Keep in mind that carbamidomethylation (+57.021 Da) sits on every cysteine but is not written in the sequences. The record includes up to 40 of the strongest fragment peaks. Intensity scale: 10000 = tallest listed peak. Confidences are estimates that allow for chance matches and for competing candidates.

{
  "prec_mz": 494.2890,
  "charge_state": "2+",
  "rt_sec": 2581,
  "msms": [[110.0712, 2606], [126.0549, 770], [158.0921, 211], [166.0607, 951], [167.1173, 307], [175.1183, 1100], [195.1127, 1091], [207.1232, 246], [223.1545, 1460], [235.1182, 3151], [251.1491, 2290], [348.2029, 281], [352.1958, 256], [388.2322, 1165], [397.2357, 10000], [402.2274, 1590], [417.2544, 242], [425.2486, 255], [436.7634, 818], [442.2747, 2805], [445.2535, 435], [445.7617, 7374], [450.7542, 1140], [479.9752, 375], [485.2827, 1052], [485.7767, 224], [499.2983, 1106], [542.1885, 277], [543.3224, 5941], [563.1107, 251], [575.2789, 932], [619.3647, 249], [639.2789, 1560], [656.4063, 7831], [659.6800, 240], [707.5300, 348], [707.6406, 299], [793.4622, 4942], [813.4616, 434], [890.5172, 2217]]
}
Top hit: PPHLTPGIR [very strong, 99%]
Modified residues: none; Calculated mass: 986.5661 Da; Mass error: -2.7 ppm; Matched intensity: 84%; Species: Homo sapiens; Observed mass: 986.563 Da; Residues whose order the peaks leave open: P6-I8
Labelled peaks: H immonium 110.0712, y1-NH3 158.0921, a2 167.1173, y1 175.1183, b2 195.1127, internal-PH-CO 207.1232, internal-HL-CO 223.1545, internal-PH 235.1182, internal-HL 251.1491, internal-PHL 348.2029, internal-HLT 352.1958, y7-H2O²⁺ 388.2322, y7²⁺ 397.2357, y4-NH3 425.2486, y4 442.2747, b4 445.2535, y8²⁺ 445.7617, precursor-H2O²⁺ 485.2827, precursor-NH3²⁺ 485.7767, y5 543.3224, y6 656.4063, y7 793.4622, b8 813.4616, y8 890.5172

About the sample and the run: Species sampled: Homo sapiens. Spectra were acquired by HCD fragmentation.